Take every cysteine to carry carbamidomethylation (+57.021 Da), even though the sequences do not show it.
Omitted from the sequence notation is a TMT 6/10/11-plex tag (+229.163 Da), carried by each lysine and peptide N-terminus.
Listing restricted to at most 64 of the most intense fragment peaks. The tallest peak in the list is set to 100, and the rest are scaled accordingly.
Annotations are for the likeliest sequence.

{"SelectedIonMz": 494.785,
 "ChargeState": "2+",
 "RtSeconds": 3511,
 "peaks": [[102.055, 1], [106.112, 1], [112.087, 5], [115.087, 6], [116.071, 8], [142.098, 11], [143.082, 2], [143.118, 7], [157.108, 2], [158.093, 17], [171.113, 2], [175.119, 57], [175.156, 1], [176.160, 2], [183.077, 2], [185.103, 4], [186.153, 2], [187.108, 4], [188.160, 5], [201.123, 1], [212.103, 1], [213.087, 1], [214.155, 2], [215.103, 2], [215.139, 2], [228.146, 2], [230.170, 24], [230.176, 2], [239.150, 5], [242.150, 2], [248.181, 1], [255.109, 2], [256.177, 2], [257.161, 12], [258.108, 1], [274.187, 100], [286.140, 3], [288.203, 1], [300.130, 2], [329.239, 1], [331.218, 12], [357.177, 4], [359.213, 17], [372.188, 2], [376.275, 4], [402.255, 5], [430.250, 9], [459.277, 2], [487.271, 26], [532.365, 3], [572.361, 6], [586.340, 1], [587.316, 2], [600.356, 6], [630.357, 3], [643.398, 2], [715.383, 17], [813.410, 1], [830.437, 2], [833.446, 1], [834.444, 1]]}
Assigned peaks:
mz,ion
175.119,y1+ +R
274.187,y2+ +V
630.357,y6+
359.213,b1+ +E
430.250,b2+ +A
487.271,b3+ +G
600.356,b4+ +I
715.383,b5+ +D
157.108,y1-H2O+
158.093,y1-NH3+
256.177,y2-H2O+
257.161,y2-NH3+
372.188,y3-NH3+
331.218,a1+
402.255,a2+
459.277,a3+
572.361,a4+
143.118,internal-GI-CO
171.113,internal-GI
187.108,internal-DV-CO
215.103,internal-DV
242.150,internal-AGI
286.140,internal-GID
357.177,internal-AGID
102.055,E immonium
112.087,R-NH3 immonium
230.170,tag ion
Best candidate: EAGIDVR (confidence 99%)
Mods: only the fixed ones; Elemental formula: C39[13C]4H74N11[15N]O14; Theoretical neutral mass: 987.5552 Da; Share of listed intensity explained: 80%; Bond coverage: 6 of 6; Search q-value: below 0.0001; Residues the ladder does not order: none

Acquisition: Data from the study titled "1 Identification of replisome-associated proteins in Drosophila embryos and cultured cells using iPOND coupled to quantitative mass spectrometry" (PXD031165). The analysed material came from Drosophila melanogaster. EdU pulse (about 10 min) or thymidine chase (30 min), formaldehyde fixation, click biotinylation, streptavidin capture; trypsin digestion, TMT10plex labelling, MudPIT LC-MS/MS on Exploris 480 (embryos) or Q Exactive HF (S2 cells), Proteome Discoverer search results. Conditions of this sample: material: whole embryos; time: 3-5 h after egg laying (post-MZT); extract: iPOND streptavidin pull-down of EdU-labelled nascent chromatin; multiplexed conditions: EdU pulse and thymidine chase replicates. Cleavage enzyme: trypsin. Fragmentation technique: HCD.